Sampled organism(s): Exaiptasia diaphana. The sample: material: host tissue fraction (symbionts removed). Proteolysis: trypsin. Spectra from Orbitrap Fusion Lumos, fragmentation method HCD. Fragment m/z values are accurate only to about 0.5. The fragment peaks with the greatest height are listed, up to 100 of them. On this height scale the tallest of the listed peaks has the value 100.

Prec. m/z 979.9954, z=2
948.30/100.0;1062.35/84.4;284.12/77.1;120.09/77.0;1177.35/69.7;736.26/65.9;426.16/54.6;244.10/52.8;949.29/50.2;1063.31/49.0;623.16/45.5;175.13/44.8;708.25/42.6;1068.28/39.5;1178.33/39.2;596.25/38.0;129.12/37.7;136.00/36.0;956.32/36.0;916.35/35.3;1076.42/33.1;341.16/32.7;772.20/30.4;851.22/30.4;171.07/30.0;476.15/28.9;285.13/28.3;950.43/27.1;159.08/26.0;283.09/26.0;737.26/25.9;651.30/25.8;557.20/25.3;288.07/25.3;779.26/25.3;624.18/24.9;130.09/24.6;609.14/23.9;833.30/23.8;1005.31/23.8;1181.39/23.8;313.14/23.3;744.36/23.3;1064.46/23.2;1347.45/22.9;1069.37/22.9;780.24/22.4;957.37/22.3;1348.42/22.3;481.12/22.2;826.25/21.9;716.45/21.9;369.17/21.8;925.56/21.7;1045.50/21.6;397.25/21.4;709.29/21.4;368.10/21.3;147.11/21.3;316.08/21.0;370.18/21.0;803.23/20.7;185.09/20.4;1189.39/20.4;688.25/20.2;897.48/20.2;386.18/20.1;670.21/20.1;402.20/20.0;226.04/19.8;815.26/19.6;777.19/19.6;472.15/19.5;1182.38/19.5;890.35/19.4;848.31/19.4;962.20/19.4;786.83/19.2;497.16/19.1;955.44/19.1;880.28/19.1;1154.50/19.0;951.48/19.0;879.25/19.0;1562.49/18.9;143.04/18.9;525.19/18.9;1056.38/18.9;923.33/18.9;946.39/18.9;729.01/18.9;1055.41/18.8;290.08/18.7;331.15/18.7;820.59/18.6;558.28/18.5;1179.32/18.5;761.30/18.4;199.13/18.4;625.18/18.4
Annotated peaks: y1 = 175.13 | y2 = 290.08 | y3 = 476.15 | y4 = 623.16 | y5 = 736.26 | y6 = 851.22 | y7 = 948.30 | y8 = 1062.35 | y9 = 1177.35 | y11 = 1347.45 | y14 = 1562.49 | y17^2 = 923.33 | b2 = 171.07 | b3 = 284.12 | b4 = 397.25 | b10 = 897.48 | y6-H2O = 833.30 | b8-H2O = 651.30 | a2 = 143.04 | a4 = 369.17 | a5 = 426.16 | imm. F = 120.09 | y5 iso1 = 737.26 | y7 iso1 = 949.29 | y8 iso1 = 1063.31 | y9 iso1 = 1178.33 | y11 iso1 = 1348.42
Candidate peptides:
  IGIIGGTGIDNPDIFE(+57.02)DR (prob. 0.80)
  IGIIGGTGIDNPDIFED(+57.02)R (prob. 0.10)
Too few site-determining ions to place the modification firmly.